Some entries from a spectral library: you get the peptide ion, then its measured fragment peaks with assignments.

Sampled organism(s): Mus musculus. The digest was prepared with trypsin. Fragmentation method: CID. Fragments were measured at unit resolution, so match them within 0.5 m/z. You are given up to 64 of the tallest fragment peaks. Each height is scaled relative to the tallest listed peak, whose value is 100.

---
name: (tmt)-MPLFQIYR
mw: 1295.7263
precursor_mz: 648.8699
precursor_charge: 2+
mass_to_charge: [230.2, 321.1, 333.2, 338.0, 360.1, 361.1, 376.2, 423.6, 434.1, 480.3, 489.2, 540.6, 558.5, 569.3, 571.1, 575.0, 576.6, 577.4, 579.2, 592.0, 598.3, 599.5, 602.5, 603.4, 604.8, 607.3, 613.2, 614.1, 616.4, 618.1, 619.5, 620.8, 621.5, 622.5, 624.8, 627.5, 631.3, 632.8, 633.6, 635.6, 636.7, 639.8, 642.8, 664.5, 690.1, 716.0, 718.1, 726.1, 771.3, 784.7, 786.6, 815.9, 846.3, 921.4, 935.7, 936.4, 959.3, 1067.5, 1122.4, 1138.4, 1139.3, 1140.4, 1141.4, 1142.4]
int: [20, 4, 16, 3, 2, 33, 5, 2, 3, 3, 3, 3, 3, 2, 8, 2, 2, 3, 4, 5, 2, 3, 2, 2, 3, 5, 5, 3, 5, 2, 2, 4, 3, 69, 2, 41, 10, 6, 57, 2, 10, 23, 7, 2, 2, 3, 5, 3, 3, 2, 3, 4, 20, 2, 5, 100, 14, 9, 11, 7, 9, 7, 8, 6]
annotation: [null, null, "a_1", "y_2", null, "b_1", null, null, "y_3-NH3", null, null, null, null, null, "b_3", null, null, null, "y_4", null, null, null, null, null, null, null, null, null, null, null, null, null, null, null, null, null, null, null, null, null, null, "precursor-H2O^2", null, null, null, null, "b_4", "y_5", null, null, null, null, "b_5", null, null, "y_7", "b_6", null, "b_7", null, null, null, null, null]
ID confidence: high

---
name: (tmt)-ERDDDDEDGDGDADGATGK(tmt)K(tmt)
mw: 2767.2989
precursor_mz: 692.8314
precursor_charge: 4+
mass_to_charge: [267.2, 279.8, 315.7, 324.6, 337.4, 373.4, 376.3, 382.1, 395.8, 430.9, 439.7, 446.3, 482.0, 488.4, 501.6, 509.9, 510.5, 511.6, 552.9, 561.7, 568.0, 594.6, 601.2, 603.5, 609.6, 610.4, 630.2, 638.8, 647.2, 648.0, 658.5, 660.9, 675.2, 680.4, 681.8, 683.9, 688.6, 696.5, 724.7, 746.8, 766.3, 775.6, 782.5, 798.4, 804.3, 817.8, 833.2, 847.4, 860.1, 865.2, 866.3, 871.6, 875.5, 888.6, 897.2, 898.0, 939.3, 946.0, 955.2, 975.3, 1004.1, 1012.3, 1013.0, 1070.4]
int: [2, 2, 6, 2, 3, 20, 3, 3, 5, 36, 4, 7, 4, 67, 3, 10, 100, 4, 11, 6, 15, 2, 3, 71, 2, 86, 3, 5, 3, 2, 4, 7, 2, 5, 4, 7, 12, 10, 2, 4, 3, 67, 35, 3, 3, 5, 11, 2, 2, 7, 12, 37, 50, 9, 17, 18, 2, 4, 21, 2, 2, 5, 7, 4]
annotation: [null, null, null, null, null, "b_4^2", "y_1", null, null, "b_5^2", null, null, null, "b_6^2", null, null, "y_6^2", null, "b_7^2", null, "y_7^2", null, null, "y_8^2", null, "b_8^2", null, null, null, null, null, null, null, null, null, null, "precursor-H2O^4", "b_10^2", "b_11^2", null, null, "y_12^2", "b_12^2", null, null, "b_13^2", "y_13^2", null, null, null, "b_14-H2O^2", null, "b_14^2", "y_14-H2O^2", "y_14^2", null, "b_16^2", null, "y_15^2", "b_6", null, null, null, null]
ID confidence: high

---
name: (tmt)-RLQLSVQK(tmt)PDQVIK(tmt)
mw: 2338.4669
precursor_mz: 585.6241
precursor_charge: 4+
mass_to_charge: [230.2, 376.3, 377.2, 433.3, 434.3, 462.2, 464.2, 471.4, 482.1, 484.7, 489.2, 509.2, 518.6, 527.7, 532.3, 533.3, 536.1, 541.3, 542.0, 542.9, 546.4, 547.2, 548.0, 550.4, 556.3, 557.2, 559.1, 564.3, 565.2, 567.2, 568.1, 571.0, 573.3, 574.3, 576.0, 577.0, 579.6, 581.2, 611.9, 617.8, 640.2, 647.2, 655.4, 661.3, 665.9, 670.2, 689.8, 698.4, 699.5, 704.2, 706.4, 707.5, 715.6, 716.4, 717.4, 721.9, 722.6, 723.4, 727.8, 728.8, 738.3, 800.7, 877.1, 928.4]
int: [2, 9, 2, 26, 11, 2, 1, 10, 1, 2, 6, 1, 9, 2, 8, 4, 1, 2, 100, 10, 3, 3, 1, 4, 2, 1, 2, 6, 4, 2, 2, 2, 2, 4, 5, 3, 7, 6, 24, 9, 2, 2, 4, 62, 1, 2, 12, 6, 3, 2, 3, 2, 2, 20, 4, 2, 1, 2, 11, 19, 1, 1, 2, 3]
annotation: [null, "y_1", "y_1 iso1", null, null, null, null, null, null, null, "y_2", null, null, "b_7^2", null, null, null, null, "b_10^3", null, null, null, null, null, null, null, null, null, null, null, null, null, null, null, null, null, null, null, null, "b_12^3", null, null, null, null, null, null, null, null, null, null, "b_8^2", null, null, "y_4", "y_4 iso1", null, null, null, null, null, null, null, null, "y_6"]
ID confidence: fairly high

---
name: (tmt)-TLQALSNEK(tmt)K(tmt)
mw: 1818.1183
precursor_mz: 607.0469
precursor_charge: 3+
mass_to_charge: [230.1, 331.2, 367.4, 376.2, 377.2, 402.1, 402.9, 423.1, 431.9, 444.2, 474.5, 488.2, 489.2, 490.3, 531.0, 532.3, 544.8, 554.0, 555.1, 555.8, 567.0, 572.2, 573.1, 574.2, 575.4, 581.3, 586.8, 589.9, 591.8, 592.7, 594.4, 595.5, 597.4, 598.8, 600.8, 601.6, 618.1, 624.1, 624.9, 643.2, 644.2, 666.4, 680.5, 688.7, 709.0, 710.0, 715.0, 722.6, 723.3, 732.0, 733.3, 745.2, 745.9, 767.7, 796.0, 822.7, 823.4, 824.5, 831.8, 832.8, 833.6, 845.5, 846.6, 1087.3]
int: [6, 4, 9, 10, 2, 8, 2, 2, 3, 4, 3, 15, 10, 3, 4, 4, 11, 14, 13, 3, 3, 5, 4, 2, 2, 6, 2, 28, 2, 12, 3, 5, 3, 5, 2, 74, 2, 2, 5, 2, 2, 18, 2, 10, 3, 15, 2, 6, 7, 7, 3, 8, 6, 2, 21, 9, 4, 14, 100, 48, 57, 6, 2, 3]
annotation: [null, "b_1", "y_2^2", "y_1", "y_1 iso1", null, null, null, "y_3^2", "b_2", null, null, null, null, null, "y_5^2", null, null, null, null, null, null, null, null, null, null, null, null, null, null, null, null, null, null, null, null, null, null, null, null, null, null, null, "y_8^2", null, null, null, "b_9^2", null, null, null, "y_9^2", null, null, null, null, null, null, null, null, null, null, null, null]
ID confidence: high

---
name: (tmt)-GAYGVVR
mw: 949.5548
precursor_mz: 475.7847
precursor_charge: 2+
mass_to_charge: [142.0, 158.1, 175.0, 176.0, 230.2, 257.1, 274.0, 287.1, 330.2, 339.1, 356.2, 358.2, 364.8, 376.1, 377.1, 378.4, 379.3, 388.7, 422.8, 430.1, 440.6, 443.7, 444.4, 445.7, 449.1, 449.8, 452.7, 453.7, 454.8, 458.0, 461.5, 466.7, 469.7, 505.2, 506.1, 521.1, 522.1, 578.1, 579.1, 593.1, 606.2, 611.4, 625.9, 634.2, 635.5, 649.2, 664.2, 668.2, 669.2, 677.1, 678.1, 721.2, 722.2, 748.2, 775.3, 776.2, 777.1, 778.3, 792.1, 793.2, 794.2, 795.2, 796.2, 797.2]
int: [4, 10, 37, 3, 14, 15, 3, 4, 3, 5, 3, 8, 4, 5, 3, 2, 3, 3, 3, 6, 13, 80, 11, 3, 3, 3, 3, 4, 13, 4, 8, 33, 10, 4, 3, 9, 3, 25, 3, 8, 2, 2, 2, 21, 10, 12, 6, 4, 3, 100, 16, 22, 3, 6, 4, 84, 12, 3, 22, 42, 25, 34, 26, 3]
annotation: [null, "y_1-NH3", "y_1", null, null, "y_2-NH3", "y_2", "b_1", "a_2", null, null, "b_2", null, null, null, null, null, null, null, "y_4", null, null, null, null, null, null, null, null, null, null, null, "precursor-H2O^2", null, null, null, "b_3", "b_3 iso1", "b_4", "b_4 iso1", "y_5", null, null, null, null, null, "a_5", "y_6", null, null, "b_5", "b_5 iso1", null, null, null, null, "b_6", "b_6 iso1", null, null, null, null, null, null, null]
ID confidence: high